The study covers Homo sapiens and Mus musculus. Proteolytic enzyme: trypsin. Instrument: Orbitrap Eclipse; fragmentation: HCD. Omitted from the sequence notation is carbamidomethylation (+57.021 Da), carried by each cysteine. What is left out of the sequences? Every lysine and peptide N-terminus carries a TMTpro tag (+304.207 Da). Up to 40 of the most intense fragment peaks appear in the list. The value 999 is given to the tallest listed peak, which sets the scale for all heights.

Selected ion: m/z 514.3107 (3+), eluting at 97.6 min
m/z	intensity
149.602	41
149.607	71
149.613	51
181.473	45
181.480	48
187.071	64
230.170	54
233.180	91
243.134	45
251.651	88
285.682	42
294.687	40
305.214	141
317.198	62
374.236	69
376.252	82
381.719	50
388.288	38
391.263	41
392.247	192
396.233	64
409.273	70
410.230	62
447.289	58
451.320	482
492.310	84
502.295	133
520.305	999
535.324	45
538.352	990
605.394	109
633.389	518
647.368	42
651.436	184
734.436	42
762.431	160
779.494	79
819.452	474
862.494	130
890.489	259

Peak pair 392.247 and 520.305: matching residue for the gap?
The gap equals 128.058 and corresponds to glutamine (Q), which has a residue mass of 128.059.

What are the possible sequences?
- SQLEGALSK, 99%

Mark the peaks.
{"187.071": "int. EG", "243.134": "int. LE", "305.214": "tag ion", "392.247": "b1", "451.320": "y1", "492.310": "a2", "502.295": "b2-H2O", "520.305": "b2", "538.352": "y2", "605.394": "a3", "633.389": "b3", "651.436": "y3", "734.436": "a4", "762.431": "b4", "779.494": "y5", "819.452": "b5", "862.494": "a6", "890.489": "b6"}

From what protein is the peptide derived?
Nesprin-1 (SYNE1, Q8NF91, Homo sapiens), residues 3382 to 3390; number of other genes with the same peptide: 1.

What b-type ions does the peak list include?
b1, b2, b3, b4, b5 and b6.

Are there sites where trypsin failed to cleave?
Zero missed sites.